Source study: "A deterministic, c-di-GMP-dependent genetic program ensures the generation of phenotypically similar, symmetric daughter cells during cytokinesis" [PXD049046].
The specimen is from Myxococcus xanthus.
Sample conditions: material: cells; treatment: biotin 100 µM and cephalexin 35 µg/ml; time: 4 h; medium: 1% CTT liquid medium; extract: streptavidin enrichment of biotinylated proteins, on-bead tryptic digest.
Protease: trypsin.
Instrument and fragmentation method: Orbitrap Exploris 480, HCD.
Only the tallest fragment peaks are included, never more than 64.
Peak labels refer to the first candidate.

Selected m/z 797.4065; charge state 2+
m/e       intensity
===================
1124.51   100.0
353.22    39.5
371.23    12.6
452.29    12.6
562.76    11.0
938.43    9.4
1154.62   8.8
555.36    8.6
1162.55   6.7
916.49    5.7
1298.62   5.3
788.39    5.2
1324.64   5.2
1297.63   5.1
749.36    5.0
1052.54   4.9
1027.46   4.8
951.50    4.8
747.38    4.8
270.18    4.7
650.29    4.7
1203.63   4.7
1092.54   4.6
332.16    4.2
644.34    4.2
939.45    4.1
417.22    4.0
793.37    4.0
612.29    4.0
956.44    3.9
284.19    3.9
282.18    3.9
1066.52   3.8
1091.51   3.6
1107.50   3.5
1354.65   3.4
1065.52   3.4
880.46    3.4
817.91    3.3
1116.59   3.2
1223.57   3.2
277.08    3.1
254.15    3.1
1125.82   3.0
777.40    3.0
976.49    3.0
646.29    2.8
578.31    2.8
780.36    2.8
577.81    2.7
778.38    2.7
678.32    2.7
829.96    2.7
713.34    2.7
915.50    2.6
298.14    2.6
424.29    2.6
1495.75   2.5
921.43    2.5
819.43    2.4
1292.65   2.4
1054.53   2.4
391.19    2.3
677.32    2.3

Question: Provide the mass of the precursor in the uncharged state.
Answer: A neutral mass of 1592.798 Da follows from (m/z − 1.00728) × 2.

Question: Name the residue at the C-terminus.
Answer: R = arginine.

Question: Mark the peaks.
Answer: 417.22 = y3; 646.29 = y5; 793.37 = y6; 956.44 = y7; 1027.46 = y8; 1124.51 = y9; 562.76 = y9^2; 1223.57 = y10; 612.29 = y10^2; 1324.64 = y11; 270.18 = b3; 371.23 = b4; 938.43 = y7-H2O; 1107.50 = y9-NH3; 353.22 = b4-H2O; 452.29 = b5-H2O; 788.39 = parent-H2O^2; 332.16 = int PAY

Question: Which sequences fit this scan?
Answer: AVVTVPAYFNDNQR - secure, 99%